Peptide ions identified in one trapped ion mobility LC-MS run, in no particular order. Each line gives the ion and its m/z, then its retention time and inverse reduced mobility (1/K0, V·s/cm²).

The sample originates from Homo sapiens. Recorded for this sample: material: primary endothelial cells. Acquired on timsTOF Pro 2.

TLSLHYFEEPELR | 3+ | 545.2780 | 41.5 min | 0.805
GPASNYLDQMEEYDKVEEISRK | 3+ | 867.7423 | 38.2 min | 1.032
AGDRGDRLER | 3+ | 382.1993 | 5.6 min | 0.718
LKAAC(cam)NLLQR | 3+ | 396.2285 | 17.6 min | 0.729
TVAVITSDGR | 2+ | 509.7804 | 14.6 min | 0.863
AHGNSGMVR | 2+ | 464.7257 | 3.6 min | 0.795
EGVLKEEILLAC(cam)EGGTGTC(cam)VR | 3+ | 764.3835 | 38.4 min | 1.043
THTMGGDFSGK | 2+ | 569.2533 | 8.9 min | 0.886
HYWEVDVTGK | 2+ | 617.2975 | 23.3 min | 0.913
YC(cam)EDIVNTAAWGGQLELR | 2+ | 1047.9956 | 50.6 min | 1.212
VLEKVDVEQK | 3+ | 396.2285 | 12.3 min | 0.757
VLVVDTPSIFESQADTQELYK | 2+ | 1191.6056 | 53.5 min | 1.271
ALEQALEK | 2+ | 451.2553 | 14.2 min | 0.800
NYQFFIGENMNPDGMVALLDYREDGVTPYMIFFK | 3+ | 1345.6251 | 63.2 min | 1.217
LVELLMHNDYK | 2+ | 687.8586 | 32.4 min | 1.016
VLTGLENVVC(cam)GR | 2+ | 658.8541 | 35.5 min | 0.989
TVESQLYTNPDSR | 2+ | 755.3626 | 17.1 min | 0.999
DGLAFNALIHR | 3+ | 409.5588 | 40.5 min | 0.759
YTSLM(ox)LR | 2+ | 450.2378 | 19.2 min | 0.831
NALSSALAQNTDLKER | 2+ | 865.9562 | 26.2 min | 1.140
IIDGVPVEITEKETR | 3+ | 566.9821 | 31.6 min | 0.893
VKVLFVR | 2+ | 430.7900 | 23.7 min | 0.812
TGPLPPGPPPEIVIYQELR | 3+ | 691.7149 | 56.5 min | 0.928
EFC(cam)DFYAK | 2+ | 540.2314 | 24.1 min | 0.896
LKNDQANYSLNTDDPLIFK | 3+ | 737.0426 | 41.1 min | 0.928
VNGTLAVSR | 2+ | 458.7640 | 11.9 min | 0.809
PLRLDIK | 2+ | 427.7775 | 21.2 min | 0.796
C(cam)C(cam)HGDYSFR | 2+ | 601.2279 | 9.8 min | 0.898
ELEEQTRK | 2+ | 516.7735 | 5.6 min | 0.859
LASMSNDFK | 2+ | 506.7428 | 17.3 min | 0.846
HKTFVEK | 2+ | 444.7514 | 5.7 min | 0.849
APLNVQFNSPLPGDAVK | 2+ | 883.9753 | 44.8 min | 1.156
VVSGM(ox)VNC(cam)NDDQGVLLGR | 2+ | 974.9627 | 26.0 min | 1.140
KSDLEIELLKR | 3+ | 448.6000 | 28.2 min | 0.776
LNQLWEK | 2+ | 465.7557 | 20.9 min | 0.817
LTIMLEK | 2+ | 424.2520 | 30.3 min | 0.769
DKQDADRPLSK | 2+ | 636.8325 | 6.2 min | 0.914
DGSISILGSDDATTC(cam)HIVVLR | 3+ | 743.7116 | 47.6 min | 0.957
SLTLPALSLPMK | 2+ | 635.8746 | 56.1 min | 0.938
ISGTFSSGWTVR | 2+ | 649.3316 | 32.4 min | 0.952